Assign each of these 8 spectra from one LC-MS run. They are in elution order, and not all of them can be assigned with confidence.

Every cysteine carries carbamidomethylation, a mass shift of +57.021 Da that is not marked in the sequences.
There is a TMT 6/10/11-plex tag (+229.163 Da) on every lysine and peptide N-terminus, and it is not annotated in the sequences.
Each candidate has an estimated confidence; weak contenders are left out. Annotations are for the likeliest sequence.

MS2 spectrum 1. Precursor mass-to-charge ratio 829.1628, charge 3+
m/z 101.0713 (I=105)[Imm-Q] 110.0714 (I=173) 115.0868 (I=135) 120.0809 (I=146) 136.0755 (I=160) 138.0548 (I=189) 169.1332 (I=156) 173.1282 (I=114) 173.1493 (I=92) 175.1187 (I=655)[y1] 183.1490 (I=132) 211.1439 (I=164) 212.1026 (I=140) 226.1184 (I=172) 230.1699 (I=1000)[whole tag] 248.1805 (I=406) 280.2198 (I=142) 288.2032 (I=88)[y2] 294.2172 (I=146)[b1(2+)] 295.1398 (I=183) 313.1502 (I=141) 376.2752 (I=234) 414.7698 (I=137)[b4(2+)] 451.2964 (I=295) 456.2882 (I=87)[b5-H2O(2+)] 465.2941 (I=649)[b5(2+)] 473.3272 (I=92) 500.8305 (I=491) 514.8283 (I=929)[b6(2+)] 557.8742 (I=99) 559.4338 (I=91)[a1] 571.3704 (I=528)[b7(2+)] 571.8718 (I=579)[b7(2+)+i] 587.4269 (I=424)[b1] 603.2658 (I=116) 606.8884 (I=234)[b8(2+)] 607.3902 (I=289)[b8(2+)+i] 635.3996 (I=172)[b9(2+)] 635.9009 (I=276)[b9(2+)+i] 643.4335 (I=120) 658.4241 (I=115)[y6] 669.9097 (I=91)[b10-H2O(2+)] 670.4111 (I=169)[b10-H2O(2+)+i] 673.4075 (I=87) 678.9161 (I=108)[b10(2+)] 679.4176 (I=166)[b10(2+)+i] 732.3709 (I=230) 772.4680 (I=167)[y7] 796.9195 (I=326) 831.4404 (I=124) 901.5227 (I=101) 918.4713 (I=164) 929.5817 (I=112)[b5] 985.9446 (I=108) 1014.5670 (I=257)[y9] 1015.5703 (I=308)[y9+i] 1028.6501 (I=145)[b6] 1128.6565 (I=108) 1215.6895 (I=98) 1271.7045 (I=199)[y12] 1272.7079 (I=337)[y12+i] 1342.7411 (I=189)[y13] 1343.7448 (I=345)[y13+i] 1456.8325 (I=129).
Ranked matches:
  KPGSTVIAGSINQNGSLLIR picked at isotope +2, near certain
Molecular formula: C103[13C]8H193N29[15N]2O32
Order taken from the database: P2-S4, N12-Q13, G15-L18

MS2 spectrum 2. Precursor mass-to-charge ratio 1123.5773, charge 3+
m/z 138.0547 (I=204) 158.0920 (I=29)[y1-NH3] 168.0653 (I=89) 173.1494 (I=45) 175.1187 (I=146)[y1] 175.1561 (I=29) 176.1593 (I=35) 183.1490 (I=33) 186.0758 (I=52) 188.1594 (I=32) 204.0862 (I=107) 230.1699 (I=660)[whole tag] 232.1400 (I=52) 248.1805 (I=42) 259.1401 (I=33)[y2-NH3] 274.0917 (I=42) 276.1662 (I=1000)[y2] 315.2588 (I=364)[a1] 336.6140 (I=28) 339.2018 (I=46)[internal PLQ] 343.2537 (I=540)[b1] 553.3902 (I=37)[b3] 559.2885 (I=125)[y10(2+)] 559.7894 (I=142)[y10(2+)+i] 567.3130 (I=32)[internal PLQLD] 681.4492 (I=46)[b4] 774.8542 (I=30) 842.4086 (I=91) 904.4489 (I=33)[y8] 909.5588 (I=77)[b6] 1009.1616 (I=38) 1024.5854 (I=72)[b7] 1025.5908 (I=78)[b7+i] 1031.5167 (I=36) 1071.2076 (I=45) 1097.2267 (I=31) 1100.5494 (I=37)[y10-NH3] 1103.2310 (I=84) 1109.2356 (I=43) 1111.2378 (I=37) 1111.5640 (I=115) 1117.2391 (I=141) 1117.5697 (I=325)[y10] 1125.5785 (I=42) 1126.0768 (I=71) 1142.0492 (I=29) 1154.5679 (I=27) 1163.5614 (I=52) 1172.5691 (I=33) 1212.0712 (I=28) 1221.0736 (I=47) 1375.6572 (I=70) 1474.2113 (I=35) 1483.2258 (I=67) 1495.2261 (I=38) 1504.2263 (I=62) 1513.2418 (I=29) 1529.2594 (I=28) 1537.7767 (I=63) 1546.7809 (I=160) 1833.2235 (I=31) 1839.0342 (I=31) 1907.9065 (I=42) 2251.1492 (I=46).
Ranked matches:
  LPLQLDDAIRPEVEGEEDGRATVNQDTR picked at isotope +3, very likely
Molecular formula: C138[13C]4H234N41[15N]O52
Order taken from the database: P2-L3, L5-D6, A8-D18, G19-R20, A21-D26

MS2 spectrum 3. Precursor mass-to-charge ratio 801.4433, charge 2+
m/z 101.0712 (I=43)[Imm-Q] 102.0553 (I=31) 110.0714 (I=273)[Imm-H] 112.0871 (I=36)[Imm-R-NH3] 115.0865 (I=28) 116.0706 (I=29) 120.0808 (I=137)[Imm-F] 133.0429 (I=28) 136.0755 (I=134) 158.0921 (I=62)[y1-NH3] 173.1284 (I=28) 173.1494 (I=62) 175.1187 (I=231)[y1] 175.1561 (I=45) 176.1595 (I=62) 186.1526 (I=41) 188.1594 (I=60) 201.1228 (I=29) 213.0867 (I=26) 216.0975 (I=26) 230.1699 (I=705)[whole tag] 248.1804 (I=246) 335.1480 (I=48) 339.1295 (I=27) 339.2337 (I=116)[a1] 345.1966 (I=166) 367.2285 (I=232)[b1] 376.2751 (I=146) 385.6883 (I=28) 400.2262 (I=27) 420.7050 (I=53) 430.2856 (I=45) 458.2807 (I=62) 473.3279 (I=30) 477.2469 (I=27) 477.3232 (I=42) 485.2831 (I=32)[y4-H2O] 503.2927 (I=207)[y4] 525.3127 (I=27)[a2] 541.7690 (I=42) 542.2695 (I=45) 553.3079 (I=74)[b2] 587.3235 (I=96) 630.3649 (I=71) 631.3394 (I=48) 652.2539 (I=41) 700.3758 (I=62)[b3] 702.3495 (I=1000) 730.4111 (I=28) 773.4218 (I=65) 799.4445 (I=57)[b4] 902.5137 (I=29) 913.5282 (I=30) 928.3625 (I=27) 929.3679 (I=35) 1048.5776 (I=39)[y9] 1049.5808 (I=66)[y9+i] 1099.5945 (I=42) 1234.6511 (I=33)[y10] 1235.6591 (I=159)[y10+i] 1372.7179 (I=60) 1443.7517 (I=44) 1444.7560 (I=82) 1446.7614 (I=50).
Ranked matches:
  HWFVLADQSLR picked at isotope +1, near certain
Molecular formula: C72[13C]4H114N19[15N]O18
Order taken from the database: L5-D7, Q8-L10

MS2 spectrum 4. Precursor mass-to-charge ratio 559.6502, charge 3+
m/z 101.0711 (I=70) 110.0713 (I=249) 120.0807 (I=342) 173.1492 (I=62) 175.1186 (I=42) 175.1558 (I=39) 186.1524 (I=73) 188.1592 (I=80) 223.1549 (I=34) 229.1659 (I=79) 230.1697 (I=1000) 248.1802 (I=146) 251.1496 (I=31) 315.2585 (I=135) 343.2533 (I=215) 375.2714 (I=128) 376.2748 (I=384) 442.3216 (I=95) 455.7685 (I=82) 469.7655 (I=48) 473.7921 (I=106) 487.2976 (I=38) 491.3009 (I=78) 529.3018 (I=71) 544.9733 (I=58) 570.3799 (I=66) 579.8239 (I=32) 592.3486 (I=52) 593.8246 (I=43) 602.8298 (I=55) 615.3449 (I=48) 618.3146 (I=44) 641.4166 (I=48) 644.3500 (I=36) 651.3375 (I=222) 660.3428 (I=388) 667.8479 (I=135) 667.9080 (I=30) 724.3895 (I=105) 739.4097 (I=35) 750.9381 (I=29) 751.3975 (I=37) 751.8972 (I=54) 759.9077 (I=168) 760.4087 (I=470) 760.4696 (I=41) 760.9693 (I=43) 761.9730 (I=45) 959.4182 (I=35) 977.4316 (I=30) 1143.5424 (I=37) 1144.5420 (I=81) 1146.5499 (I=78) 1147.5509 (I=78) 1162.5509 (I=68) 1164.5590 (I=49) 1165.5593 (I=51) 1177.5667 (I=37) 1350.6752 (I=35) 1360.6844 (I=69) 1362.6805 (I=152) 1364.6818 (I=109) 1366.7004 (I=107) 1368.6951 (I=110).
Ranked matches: none found

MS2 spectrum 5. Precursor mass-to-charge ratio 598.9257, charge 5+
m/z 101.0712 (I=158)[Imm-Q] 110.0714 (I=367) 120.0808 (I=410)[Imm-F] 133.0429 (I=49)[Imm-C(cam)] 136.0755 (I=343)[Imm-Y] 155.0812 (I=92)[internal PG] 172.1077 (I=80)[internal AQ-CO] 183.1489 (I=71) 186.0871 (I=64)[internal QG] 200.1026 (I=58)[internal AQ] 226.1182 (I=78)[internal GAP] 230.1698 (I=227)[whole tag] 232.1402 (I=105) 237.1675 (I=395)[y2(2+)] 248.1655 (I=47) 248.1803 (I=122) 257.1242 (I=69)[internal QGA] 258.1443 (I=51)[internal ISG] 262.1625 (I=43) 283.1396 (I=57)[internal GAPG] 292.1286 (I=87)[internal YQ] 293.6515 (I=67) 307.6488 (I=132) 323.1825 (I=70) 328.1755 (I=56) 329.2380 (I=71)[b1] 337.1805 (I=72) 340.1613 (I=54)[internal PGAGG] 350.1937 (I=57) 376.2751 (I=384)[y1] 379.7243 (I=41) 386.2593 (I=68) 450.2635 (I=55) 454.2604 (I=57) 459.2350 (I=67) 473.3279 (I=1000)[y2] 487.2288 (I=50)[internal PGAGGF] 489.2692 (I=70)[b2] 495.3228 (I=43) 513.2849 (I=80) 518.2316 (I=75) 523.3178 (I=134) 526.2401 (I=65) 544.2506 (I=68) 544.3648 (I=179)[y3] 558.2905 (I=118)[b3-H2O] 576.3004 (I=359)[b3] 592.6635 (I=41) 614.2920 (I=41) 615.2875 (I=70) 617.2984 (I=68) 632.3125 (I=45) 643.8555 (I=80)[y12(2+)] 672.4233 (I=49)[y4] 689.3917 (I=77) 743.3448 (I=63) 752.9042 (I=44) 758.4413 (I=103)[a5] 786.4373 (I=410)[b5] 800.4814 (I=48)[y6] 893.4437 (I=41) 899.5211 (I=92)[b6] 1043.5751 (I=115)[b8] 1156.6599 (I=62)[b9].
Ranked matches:
  VCSPIISGLYQGAGAPGAGGFGAQAPK picked at isotope +1, near certain
Molecular formula: C128[13C]8H215N33[15N]2O38S
Order taken from the database: P4-I5, S7-G8, Y10-A15, P16-F21, G22-A23

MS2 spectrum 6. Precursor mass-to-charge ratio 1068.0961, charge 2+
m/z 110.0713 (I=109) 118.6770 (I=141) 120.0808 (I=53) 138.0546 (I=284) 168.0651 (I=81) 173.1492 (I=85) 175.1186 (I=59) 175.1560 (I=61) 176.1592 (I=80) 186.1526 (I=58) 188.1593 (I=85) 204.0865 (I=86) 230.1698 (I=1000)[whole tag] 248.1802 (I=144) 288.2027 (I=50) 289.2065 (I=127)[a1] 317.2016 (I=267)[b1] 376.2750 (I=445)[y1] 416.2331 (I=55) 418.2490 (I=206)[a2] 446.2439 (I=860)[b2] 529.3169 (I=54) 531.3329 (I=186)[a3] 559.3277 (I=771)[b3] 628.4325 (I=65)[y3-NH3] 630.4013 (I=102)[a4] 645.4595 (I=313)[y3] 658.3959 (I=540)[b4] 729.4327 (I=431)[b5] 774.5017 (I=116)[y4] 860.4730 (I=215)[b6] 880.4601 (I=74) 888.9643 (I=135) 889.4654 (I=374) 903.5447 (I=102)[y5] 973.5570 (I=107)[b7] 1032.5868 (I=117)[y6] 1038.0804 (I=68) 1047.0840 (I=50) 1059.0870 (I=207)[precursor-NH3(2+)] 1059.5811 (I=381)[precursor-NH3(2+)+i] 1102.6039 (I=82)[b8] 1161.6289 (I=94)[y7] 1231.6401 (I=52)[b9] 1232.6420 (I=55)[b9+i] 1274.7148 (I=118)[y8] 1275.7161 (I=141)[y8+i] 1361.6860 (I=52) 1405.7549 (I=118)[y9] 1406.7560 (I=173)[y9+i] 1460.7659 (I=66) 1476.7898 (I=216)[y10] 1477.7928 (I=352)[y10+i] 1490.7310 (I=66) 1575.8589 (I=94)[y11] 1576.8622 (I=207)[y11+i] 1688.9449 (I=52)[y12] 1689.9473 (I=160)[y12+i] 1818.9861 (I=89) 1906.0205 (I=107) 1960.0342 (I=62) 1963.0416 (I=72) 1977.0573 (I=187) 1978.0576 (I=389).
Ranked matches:
  SELVAMLEEEELRK picked at isotope +1, near certain
Molecular formula: C87[13C]8H162N20[15N]2O30S
Order taken from the database: L12-R13

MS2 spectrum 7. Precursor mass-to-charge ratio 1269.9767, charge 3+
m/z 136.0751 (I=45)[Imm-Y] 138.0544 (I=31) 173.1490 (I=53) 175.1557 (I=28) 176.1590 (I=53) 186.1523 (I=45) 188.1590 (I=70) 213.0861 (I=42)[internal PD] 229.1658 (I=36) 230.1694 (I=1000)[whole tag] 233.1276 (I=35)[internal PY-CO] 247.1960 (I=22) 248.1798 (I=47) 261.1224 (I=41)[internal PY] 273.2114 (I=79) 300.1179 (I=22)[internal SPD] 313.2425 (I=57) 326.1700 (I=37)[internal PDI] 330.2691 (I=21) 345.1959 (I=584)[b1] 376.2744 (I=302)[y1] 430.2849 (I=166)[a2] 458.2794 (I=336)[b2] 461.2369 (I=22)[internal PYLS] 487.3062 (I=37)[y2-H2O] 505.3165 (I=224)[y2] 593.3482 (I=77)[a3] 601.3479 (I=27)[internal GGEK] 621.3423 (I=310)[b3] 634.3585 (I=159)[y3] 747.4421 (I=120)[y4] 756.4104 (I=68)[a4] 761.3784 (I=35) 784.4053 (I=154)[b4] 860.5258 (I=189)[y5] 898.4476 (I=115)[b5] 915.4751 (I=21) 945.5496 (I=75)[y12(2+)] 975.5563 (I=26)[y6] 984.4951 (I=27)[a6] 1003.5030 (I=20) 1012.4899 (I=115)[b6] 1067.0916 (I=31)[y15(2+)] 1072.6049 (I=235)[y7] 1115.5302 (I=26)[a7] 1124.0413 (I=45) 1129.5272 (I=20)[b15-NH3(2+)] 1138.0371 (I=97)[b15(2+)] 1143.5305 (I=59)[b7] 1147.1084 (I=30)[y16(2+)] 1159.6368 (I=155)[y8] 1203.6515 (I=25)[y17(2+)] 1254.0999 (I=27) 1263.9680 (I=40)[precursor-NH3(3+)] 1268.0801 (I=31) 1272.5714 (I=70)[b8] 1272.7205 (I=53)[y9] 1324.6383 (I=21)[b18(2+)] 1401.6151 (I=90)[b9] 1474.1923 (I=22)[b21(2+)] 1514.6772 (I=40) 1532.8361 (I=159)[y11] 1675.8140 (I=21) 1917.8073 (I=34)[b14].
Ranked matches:
  DIYYNNMEEICGGEKPYLSPDILEEK picked at isotope +1, near certain
Molecular formula: C161[13C]12H267N34[15N]3O54S2
Order taken from the database: G12-E14, P16-Y17

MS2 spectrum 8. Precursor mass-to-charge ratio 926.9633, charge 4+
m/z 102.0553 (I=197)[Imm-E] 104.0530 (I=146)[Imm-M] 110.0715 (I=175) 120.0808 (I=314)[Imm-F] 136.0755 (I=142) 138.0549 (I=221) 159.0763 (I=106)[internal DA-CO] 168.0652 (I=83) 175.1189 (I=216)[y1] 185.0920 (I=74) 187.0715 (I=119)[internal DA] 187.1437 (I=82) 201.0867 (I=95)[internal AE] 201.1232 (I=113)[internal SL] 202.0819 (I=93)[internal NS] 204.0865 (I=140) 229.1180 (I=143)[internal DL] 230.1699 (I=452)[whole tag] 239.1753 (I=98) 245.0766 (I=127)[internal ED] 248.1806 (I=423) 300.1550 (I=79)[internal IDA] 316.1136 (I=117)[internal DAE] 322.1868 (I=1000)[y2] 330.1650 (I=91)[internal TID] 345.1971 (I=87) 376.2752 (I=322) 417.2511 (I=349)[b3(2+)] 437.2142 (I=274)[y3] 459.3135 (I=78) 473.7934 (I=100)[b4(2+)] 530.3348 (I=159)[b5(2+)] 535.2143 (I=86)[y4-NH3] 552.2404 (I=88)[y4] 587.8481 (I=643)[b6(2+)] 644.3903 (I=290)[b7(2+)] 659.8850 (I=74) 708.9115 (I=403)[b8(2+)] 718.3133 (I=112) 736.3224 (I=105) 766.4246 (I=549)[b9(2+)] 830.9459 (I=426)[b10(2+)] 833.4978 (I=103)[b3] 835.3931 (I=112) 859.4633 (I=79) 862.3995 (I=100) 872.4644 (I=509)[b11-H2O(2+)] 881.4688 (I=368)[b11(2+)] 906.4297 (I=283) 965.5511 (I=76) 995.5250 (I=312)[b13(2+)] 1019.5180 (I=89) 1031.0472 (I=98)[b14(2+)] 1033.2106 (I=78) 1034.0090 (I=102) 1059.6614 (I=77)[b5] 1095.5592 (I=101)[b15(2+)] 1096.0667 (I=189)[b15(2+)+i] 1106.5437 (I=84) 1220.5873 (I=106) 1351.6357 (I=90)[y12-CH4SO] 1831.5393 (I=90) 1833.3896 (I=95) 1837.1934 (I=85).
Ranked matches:
  KMDLIDLEDETIDAEVM(+15.99)NSLAVTMDDFR picked at isotope +1, likely
  KMDLIDLEDETIDAEVMNSLAVTM(+15.99)DDFR picked at isotope +1, long shot

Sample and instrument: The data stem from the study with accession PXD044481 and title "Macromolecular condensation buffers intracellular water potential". Sample source (organism): Mus musculus. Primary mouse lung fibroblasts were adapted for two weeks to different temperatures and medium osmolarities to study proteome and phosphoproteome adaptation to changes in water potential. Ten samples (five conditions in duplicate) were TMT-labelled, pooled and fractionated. Experimental condition: material: primary lung fibroblasts; tmt channels: control, hypoosmotic, hyperosmotic, low temperature, high temperature (duplicates) mixed in one run. Protein cleavage by trypsin. The fragmentation method was HCD, and the measurements were made on Q Exactive.